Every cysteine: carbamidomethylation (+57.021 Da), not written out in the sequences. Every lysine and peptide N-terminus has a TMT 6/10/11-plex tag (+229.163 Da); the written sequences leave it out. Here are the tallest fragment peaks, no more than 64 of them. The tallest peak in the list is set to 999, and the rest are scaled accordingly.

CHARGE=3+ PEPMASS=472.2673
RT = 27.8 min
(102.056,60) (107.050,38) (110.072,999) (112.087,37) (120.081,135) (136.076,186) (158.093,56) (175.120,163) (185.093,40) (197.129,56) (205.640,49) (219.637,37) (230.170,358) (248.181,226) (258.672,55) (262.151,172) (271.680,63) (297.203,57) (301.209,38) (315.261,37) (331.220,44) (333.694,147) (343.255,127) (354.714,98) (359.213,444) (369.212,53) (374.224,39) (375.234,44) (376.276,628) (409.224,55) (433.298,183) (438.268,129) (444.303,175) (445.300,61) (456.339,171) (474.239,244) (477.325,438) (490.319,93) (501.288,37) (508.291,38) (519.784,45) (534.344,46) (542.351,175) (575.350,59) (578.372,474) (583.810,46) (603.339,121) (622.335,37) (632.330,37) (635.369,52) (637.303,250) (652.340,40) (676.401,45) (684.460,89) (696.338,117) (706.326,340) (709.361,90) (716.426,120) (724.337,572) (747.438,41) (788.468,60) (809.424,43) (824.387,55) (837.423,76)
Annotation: y1 = 376.276, y2 = 477.325, y3 = 578.372, b1 = 359.213, b2 = 474.239, b3 = 637.303, b4 = 724.337, b5 = 837.423, y7-H2O++ = 519.784, b4-H2O = 706.326, a1 = 331.220, a4 = 696.338, a5 = 809.424, imm(E) = 102.056, imm(Y) = 136.076, intact tag = 230.170
Rank 1: EDYSITTK
Posterior probability: 0.99
Modified residues: only the fixed ones
Chemical formula: C57[13C]8H105N11[15N]2O21
Calculated mass: 1413.7757 Da
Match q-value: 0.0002

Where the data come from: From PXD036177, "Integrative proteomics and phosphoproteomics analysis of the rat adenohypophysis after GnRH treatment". Species: Rattus norvegicus. Experimental condition: material: adenohypophysis; multiplexed conditions: negative control and GnRH (gonadorelin) treated. Digest: trypsin. The fragmentation method was HCD, and the measurements were made on Q Exactive HF.